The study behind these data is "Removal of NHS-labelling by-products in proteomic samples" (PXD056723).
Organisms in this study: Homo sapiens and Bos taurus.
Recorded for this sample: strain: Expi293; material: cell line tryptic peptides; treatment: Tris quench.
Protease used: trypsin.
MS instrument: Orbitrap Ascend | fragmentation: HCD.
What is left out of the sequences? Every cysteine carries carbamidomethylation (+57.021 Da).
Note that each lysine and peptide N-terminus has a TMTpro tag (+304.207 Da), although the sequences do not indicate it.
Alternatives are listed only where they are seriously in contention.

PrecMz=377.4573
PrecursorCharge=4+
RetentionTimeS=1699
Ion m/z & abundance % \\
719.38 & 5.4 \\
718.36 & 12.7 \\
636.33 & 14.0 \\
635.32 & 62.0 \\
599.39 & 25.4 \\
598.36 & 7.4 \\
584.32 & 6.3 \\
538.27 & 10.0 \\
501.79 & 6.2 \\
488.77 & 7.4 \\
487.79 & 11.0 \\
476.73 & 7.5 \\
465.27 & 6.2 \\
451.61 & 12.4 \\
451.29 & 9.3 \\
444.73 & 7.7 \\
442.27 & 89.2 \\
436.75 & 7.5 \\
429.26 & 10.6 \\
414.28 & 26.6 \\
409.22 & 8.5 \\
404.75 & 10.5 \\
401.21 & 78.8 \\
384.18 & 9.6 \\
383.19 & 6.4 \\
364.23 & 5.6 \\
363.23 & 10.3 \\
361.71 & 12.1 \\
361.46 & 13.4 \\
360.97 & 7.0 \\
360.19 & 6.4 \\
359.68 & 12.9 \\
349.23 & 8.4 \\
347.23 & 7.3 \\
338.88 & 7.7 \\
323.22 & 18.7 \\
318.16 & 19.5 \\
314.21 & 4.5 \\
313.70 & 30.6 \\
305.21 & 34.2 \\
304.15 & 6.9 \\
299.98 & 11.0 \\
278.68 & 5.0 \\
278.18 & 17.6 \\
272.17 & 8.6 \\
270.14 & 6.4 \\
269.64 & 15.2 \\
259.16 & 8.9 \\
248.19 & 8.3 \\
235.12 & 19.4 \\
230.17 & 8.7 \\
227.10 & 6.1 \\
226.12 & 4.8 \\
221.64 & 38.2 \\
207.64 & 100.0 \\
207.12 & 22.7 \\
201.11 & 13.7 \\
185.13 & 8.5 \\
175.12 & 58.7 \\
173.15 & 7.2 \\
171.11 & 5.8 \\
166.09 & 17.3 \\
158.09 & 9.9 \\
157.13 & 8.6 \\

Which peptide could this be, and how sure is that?
HLAVM(ox)PHPER, probability 99%

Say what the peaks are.
442.27 is b1, 401.21 is y3, 635.32 is y5, 175.12 is y1, 221.64 is b1^2+, 305.21 is tag ion, 313.70 is b3^2+, 414.28 is a1, 207.12 is int. PH-CO, 318.16 is y8^3+, 235.12 is int. PH, 278.18 is b2^2+, 269.64 is y4^2+, 201.11 is y3^2+, 361.46 is precursor-CH4SO^4+, 718.36 is y6-CH4SO, 363.23 is b4^2+, 538.27 is y4, 158.09 is y1-NH3, 384.18 is y3-NH3, 157.13 is int. LA-CO, 185.13 is int. LA, 444.73 is y8-CH4SO^2+, 436.75 is b5^2+, 476.73 is y8^2+, 383.19 is y3-H2O, 227.10 is int. PE, 171.11 is int. AV

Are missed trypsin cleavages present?
It has none.

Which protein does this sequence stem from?
Phosphoribosylformylglycinamidine synthase (PFAS, O15067, Homo sapiens), residues 1291 to 1300.

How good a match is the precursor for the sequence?
The calculated m/z comes out at 377.4597, for an error of -6.4 ppm.

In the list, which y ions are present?
y1, y3, y4, y5 and y8.